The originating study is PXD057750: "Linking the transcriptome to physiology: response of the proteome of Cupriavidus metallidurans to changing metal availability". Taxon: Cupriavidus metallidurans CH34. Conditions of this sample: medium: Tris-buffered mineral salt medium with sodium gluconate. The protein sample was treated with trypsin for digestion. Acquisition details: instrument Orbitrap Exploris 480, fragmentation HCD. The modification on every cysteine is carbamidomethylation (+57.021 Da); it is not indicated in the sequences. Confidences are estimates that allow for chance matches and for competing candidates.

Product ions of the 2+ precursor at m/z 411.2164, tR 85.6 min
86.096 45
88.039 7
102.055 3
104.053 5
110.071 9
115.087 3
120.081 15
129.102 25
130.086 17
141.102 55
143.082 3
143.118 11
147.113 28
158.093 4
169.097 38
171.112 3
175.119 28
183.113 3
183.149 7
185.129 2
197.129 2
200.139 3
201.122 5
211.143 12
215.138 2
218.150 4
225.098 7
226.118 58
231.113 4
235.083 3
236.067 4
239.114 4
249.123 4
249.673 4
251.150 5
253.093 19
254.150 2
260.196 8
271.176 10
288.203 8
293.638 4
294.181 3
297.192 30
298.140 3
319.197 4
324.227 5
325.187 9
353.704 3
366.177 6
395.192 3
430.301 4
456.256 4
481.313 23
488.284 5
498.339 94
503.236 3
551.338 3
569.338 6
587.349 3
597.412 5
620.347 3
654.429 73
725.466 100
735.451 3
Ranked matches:
1) DHIHTAK [99%]
Formula: C35H56N12O11
Monoisotopic mass: 820.4192 Da
Precursor mass error: -1.1 ppm
Share of listed intensity explained: 23%
Bonds covered: 6 of 6
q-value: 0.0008
Measured neutral mass: 820.418 Da
Matched peaks: 147.113 = y(1); 218.150 = y(2); 319.197 = y(3); 456.256 = y(4); 569.338 = y(5); 353.704 = y(6)²⁺; 253.093 = b(2); 366.177 = b(3); 503.236 = b(4); 129.102 = y(1)-H2O; 130.086 = y(1)-NH3; 200.139 = y(2)-H2O; 201.122 = y(2)-NH3; 235.083 = b(2)-H2O; 293.638 = b(5)-H2O²⁺; 88.039 = a(1); 225.098 = a(2); 86.096 = immonium L/I; 110.071 = immonium H